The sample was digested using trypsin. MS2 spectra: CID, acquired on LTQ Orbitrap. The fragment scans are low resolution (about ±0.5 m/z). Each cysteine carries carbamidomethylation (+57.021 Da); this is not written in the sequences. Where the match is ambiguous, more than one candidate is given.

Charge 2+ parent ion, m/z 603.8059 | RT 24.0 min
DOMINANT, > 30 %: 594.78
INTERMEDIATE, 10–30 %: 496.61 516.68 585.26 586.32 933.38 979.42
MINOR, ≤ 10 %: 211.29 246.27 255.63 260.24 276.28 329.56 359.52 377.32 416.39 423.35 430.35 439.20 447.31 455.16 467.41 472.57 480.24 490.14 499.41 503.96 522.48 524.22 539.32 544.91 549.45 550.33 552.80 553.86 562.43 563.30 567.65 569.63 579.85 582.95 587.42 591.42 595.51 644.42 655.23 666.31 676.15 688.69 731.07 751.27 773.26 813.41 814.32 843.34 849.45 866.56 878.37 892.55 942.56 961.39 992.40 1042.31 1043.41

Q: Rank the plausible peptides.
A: SSVCEDVAIVK
Estimated confidence: 0.95

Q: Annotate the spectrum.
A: 430.35 y4, 516.68 y9(2+), 563.30 b5, 594.78 precursor-H2O(2+), 644.42 y6, 773.26 y7, 933.38 y8, 961.39 b9

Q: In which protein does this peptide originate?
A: Pur operon repressor (purR, A0A5D0WL30, Acetobacterium wieringae), residues 36 to 46.

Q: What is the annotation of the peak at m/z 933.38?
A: m/z 933.38 = y8; the last 8 residues (CEDVAIVK), charge 1+.

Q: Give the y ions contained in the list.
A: y4, y6, y7, y8 and y9.